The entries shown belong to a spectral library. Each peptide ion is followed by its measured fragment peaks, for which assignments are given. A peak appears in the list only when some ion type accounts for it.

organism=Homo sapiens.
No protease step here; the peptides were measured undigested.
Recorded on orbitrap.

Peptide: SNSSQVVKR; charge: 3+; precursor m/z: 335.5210
175.1195	100	y1
185.0562	11	b2-17
202.0827	12	b2
286.1883	11	y2-17
303.2145	28	y2
358.7248	8	y6^2+
402.2835	48	y3
501.3521	60	y4
612.3843	39	y5-17
629.4110	33	y5
716.4443	17	y6
803.4818	17	y7
900.4899	20	y8-17
Estimated probability: 0.99

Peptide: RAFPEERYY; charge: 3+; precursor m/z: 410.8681
120.0811	82	immonium F
136.0760	39	immonium Y
179.1047	15	b3-18^2+
200.1509	13	a2
228.1462	34	b2
347.2198	60	a3
375.2141	100	b3
484.2200	5	y3-17
501.2466	13	y3
573.3162	9	a5
601.3112	5	b5
612.2821	5	y4-18
630.2890	34	y4
741.3215	33	y5-18
759.3317	39	y5
Estimated probability: 0.99